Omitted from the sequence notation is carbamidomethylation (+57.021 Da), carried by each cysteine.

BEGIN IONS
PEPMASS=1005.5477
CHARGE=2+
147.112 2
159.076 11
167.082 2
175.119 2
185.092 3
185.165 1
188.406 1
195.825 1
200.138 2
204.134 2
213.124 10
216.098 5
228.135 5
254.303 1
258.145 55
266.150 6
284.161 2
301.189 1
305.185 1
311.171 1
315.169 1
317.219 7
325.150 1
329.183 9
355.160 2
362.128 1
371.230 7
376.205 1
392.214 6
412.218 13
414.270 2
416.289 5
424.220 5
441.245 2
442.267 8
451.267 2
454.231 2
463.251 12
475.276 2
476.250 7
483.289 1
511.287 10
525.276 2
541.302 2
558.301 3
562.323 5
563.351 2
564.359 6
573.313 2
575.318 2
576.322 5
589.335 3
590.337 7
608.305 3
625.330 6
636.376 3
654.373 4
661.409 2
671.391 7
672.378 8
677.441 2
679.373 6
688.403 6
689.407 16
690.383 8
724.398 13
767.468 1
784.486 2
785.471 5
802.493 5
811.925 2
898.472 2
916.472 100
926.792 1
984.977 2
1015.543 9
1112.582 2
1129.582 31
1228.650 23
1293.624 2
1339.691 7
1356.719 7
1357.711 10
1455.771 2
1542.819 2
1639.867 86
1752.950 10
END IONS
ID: SAVLPSVQVNVPEGAVASGTK - confident
Modified residues: none; Calculated monoisotopic mass: 2009.0793 Da; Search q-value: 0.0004
Peak annotations:
  147.11 y1
  159.08 b2
  167.08 int. PS-H2O
  185.09 int. PS
  200.14 int. VQ-CO
  216.10 int. ASG
  228.14 int. VQ
  258.15 b3
  266.15 int. PSV-H2O
  284.16 int. PSV
  305.19 y3
  311.17 int. NVP
  315.17 int. SVQ
  329.18 int. AVAS
  355.16 int. PEGA
  371.23 b4
  392.21 y4
  412.22 int. PSVQ
  441.25 int. VQVN
  454.23 int. PEGAV
  463.25 y5
  511.29 int. PSVQV
  562.32 y6
  625.33 int. PSVQVN
  636.38 b7-H2O
  654.37 b7
  672.38 y8-H2O
  690.38 y8
  811.93 y17-NH3++
  898.47 y10-H2O
  916.47 y10
  1015.54 y11
  1129.58 y12
  1228.65 y13
  1339.69 y14-NH3
  1356.72 y14
  1357.71 y14 isotope
  1455.77 y15
  1542.82 y16
  1639.87 y17
  1752.95 y18

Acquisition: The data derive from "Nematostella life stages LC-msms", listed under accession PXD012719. In terms of species, the sample is from Nematostella vectensis. Digestion was done with trypsin. Analysis was carried out on Q Exactive. Note that fragments of known charge are reported as if singly charged.